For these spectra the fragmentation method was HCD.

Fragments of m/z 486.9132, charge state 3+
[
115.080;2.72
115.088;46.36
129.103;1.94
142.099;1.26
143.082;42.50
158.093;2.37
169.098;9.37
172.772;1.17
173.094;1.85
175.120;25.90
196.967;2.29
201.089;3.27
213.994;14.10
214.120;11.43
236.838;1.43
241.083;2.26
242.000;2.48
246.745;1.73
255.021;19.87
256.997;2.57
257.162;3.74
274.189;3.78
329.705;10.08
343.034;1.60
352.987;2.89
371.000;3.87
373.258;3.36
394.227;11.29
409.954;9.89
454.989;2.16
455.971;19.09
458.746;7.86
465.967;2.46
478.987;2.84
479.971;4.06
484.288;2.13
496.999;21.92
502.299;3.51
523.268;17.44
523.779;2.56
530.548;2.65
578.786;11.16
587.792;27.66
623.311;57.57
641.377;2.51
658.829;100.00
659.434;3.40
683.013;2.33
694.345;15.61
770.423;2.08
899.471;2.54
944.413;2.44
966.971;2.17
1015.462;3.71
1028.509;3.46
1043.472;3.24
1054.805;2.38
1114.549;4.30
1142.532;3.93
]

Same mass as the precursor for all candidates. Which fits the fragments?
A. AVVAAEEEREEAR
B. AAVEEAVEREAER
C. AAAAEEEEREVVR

C. b and y ions that find a matching peak: 2 for A, 4 for B and 14 for C.

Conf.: 0.99
Peak labels: a2 = 115.088, b2 = 143.082, y1-17 = 158.093, internal-AE-28 = 173.094, y1 = 175.120, internal-AE = 201.089, b3 = 214.120, y2-17 = 257.162, y2 = 274.189, y5^2+ = 329.705, y3 = 373.258, y6^2+ = 394.227, y7^2+ = 458.746, y4-18 = 484.288, y4 = 502.299, y8^2+ = 523.268, y9-18^2+ = 578.786, y9^2+ = 587.792, y10^2+ = 623.311, y5-17 = 641.377, y11^2+ = 658.829, y12^2+ = 694.345, y6-17 = 770.423, y7-17 = 899.471, y8-17 = 1028.509